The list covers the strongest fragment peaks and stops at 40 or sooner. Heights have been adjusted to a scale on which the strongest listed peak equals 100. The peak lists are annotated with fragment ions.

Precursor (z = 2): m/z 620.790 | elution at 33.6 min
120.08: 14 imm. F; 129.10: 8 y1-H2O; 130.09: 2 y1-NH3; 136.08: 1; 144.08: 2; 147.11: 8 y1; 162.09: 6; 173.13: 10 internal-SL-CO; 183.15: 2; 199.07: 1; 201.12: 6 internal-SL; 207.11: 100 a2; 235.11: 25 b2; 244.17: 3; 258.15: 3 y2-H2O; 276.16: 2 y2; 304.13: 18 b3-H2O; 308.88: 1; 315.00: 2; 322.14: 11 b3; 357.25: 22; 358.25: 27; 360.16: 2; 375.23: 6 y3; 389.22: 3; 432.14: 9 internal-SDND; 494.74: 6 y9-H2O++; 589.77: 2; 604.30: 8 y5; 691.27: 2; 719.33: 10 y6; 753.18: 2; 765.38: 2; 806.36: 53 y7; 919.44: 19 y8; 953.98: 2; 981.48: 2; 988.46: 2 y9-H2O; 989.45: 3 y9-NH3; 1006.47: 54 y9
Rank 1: SFSLSDNDVEK - strong
Molecular formula: C52H81N13O22; From protein: PPP2R1A-PPP2R2A-interacting phosphatase regulator 1 (PABIR1, Q96E09); Position in protein: 120-130; Neutral mass: 1239.565 Da; Residues the ladder does not order: S1-F2, N7-D8

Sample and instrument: The sample is from Homo sapiens. Fragmented by HCD.